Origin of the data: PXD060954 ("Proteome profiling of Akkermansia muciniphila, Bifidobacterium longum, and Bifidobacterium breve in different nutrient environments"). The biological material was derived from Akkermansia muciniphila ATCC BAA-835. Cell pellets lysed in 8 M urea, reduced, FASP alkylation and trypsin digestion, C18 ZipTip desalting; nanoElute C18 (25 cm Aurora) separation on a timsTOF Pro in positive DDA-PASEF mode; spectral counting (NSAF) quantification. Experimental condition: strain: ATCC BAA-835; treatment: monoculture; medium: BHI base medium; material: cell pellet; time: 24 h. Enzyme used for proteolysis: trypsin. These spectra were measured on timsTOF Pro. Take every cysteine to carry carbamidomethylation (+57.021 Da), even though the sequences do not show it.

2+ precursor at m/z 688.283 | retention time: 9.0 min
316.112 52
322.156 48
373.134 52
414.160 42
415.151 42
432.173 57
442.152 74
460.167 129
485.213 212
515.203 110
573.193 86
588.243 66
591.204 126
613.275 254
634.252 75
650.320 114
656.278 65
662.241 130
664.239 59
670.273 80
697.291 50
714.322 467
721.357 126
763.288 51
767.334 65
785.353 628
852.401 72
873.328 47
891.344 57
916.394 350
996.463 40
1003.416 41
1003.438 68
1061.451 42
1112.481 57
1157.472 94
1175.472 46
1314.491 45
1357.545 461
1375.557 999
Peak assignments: {"y2": 322.16, "y3": 485.21, "y4": 613.28, "y5": 714.32, "y6": 785.35, "y7": 916.39, "y8": 1003.44, "y10": 1175.47, "y10 2+": 588.24, "b3": 316.11, "b4": 373.13, "b5": 460.17, "b6": 591.20, "b7": 662.24, "b8": 763.29, "b9": 891.34, "y5-CH4SO": 650.32, "y5-NH3": 697.29, "y6-CH4SO": 721.36, "y6-H2O": 767.33, "y7-CH4SO": 852.40, "y10-H2O": 1157.47, "b5-H2O": 442.15, "b6-H2O": 573.19, "b9-H2O": 873.33, "a5": 432.17, "precursor-CH4SO 2+": 656.28, "precursor": 1375.56}
Candidate sequences:
- AEDGSMATQYM[Oxidation]R 0.99
Chemical formula: C54H86N16O22S2 | Calculated monoisotopic mass: 1374.5544 Da | Intensity explained: 81% | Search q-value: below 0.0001 | Protein's organism: Akkermansia muciniphila | Observed mass: 1374.551 Da